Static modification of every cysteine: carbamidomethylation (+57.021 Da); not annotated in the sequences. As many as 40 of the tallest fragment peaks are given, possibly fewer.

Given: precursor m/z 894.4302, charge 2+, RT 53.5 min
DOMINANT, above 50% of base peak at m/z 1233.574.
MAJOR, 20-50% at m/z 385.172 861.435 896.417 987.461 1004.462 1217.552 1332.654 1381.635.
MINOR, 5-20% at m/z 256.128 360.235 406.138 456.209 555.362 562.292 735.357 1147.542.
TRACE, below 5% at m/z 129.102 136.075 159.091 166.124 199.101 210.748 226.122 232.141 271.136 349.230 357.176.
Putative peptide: [+27.9949]-LNEAVNEEWLSDKGR, probable
Modifications: formylation on the N-terminus
Formula: C76H118N22O28
Matched intensity: 48%
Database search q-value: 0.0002
Precursor neutral mass: 1786.846 Da
Explained peaks: 232.141 is y2, 360.235 is y3, 562.292 is y5, 1233.574 is y10, 1332.654 is y11, 256.128 is b2, 385.172 is b3, 456.209 is b4, 357.176 is a3, 159.091 is immonium W

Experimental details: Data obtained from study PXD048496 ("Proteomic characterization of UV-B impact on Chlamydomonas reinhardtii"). The biological material was derived from Chlamydomonas reinhardtii. Conditions of this sample: material: cells, membrane-enriched pellet; treatment: UV-B; time: 16 h; medium: High Salt Medium. Enzyme used for proteolysis: trypsin. Note that the instrument was Q Exactive HF.